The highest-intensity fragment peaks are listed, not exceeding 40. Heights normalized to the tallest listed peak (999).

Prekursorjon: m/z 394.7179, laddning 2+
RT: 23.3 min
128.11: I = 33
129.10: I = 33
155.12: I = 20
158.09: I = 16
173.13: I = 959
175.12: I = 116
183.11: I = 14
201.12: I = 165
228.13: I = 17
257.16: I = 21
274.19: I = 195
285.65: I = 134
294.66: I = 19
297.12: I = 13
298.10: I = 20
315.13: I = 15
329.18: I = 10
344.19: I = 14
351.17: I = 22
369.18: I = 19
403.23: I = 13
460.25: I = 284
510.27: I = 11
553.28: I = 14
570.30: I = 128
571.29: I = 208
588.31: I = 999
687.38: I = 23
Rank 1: TVQGEVR (0.99)
Modified residues: none
Molecular formula: C32H57N11O12
Theoretical neutral mass: 787.4188 Da
Precursor error: +3.1 ppm
Matched intensity: 96%
From protein: Ketimine reductase mu-crystallin (CRYM, Q14894)
Stretches of unproven order: none
Fragment annotation: 175.12 -> y1, 274.19 -> y2, 403.23 -> y3, 460.25 -> y4, 588.31 -> y5, 294.66 -> y5++, 687.38 -> y6, 344.19 -> y6++, 201.12 -> b2, 329.18 -> b3, 158.09 -> y1-NH3, 257.16 -> y2-NH3, 570.30 -> y5-H2O, 571.29 -> y5-NH3, 285.65 -> y5-H2O++, 183.11 -> b2-H2O, 369.18 -> b4-NH3, 173.13 -> a2, 228.13 -> internal VQ, 297.12 -> internal QGE-H2O, 315.13 -> internal QGE

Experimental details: In terms of species, the sample is from Homo sapiens. Acquired with HCD fragmentation.